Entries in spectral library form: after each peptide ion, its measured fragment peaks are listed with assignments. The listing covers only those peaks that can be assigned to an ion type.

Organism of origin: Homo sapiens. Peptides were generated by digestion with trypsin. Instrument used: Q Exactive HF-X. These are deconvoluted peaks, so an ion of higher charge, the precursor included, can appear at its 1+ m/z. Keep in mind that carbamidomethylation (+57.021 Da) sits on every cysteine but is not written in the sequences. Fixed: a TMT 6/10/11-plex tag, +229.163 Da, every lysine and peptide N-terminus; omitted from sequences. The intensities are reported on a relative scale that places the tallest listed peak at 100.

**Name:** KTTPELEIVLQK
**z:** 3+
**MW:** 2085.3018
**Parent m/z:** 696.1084
mass/charge;Relative;Annotation
1257.75;100;b7
230.17;50;whole tag
1015.62;49;b5
376.28;33;y1
617.42;32;y3
1128.70;32;b6
1370.83;29;b8
504.33;26;y2
716.49;21;y4
987.62;16;a5
789.52;16;b3
1229.75;15;a7
761.53;10;a3
1469.90;8;b9
1100.71;7;a6
487.31;7;y2-NH3
829.57;6;y5
102.05;6;imm. E
688.47;5;b2
101.07;5;imm. Q
958.61;4;y6
587.43;4;b1
1342.84;4;a8
469.23;3;int PELE
1297.79;2;y9
1239.73;2;b7-H2O
Est. probability: 0.99

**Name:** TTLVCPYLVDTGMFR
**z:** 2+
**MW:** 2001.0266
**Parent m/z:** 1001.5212
mass/charge;Relative;Annotation
611.30;100;y5
230.17;77;whole tag
545.35;48;b3
804.45;36;b5
644.42;34;b4
1198.59;30;y10
1358.62;30;y11
175.12;30;y1
432.27;29;b2
331.22;22;b1
517.35;13;a3
120.08;12;imm. F
776.45;10;a5
305.16;10;y2-NH3
136.08;8;imm. Y
414.26;8;b2-H2O
303.22;8;a1
158.09;7;y1-NH3
374.21;6;int PYL
993.01;6;p-NH3 2+
527.34;6;b3-H2O
1064.57;4;b7
534.24;4;int CPYL
510.25;4;y4
322.19;4;y2
421.15;3;int CPY
616.42;3;a4
104.05;2;imm. M
Est. probability: 0.99

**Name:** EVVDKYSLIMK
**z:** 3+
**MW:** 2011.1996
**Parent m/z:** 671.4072
mass/charge;Relative;Annotation
2012.21;100;p
230.17;53;whole tag
376.28;22;y1
359.21;14;b1
1279.73;13;b7
507.32;12;y2
1392.81;11;b8
1505.90;9;b9
620.40;8;y3
458.28;8;b2
820.52;7;y5
1364.82;6;a8
136.08;6;imm. Y
430.29;5;a2
557.35;5;b3
1164.70;5;a6
1192.70;5;b6
331.22;5;a1
983.58;5;y6
1029.63;4;b5
733.48;4;y4
1654.00;4;y10
1251.74;4;a7
1554.93;4;y9
1636.94;3;b10
1455.87;3;y8
1261.72;2;b7-H2O
104.05;2;imm. M
102.05;2;imm. E
1374.80;2;b8-H2O
1477.90;2;a9
Est. probability: 0.99

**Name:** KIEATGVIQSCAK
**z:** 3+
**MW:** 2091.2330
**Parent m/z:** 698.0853
mass/charge;Relative;Annotation
1058.66;100;b6
230.17;71;whole tag
1157.73;64;b7
1129.74;37;a7
694.38;36;y4
376.28;35;y1
829.56;21;b3
1270.82;20;b8
822.43;20;y5
447.31;17;y2
607.35;16;y3
805.41;11;y5-NH3
1001.64;10;b5
900.59;9;b4
1398.87;9;b9
804.42;8;y5-H2O
935.52;8;y6
101.07;7;imm. Q
587.43;5;b1
133.04;5;imm. C(cam)
872.60;5;a4
1030.67;4;a6
102.05;3;imm. E
1091.61;3;y8
Est. probability: 0.99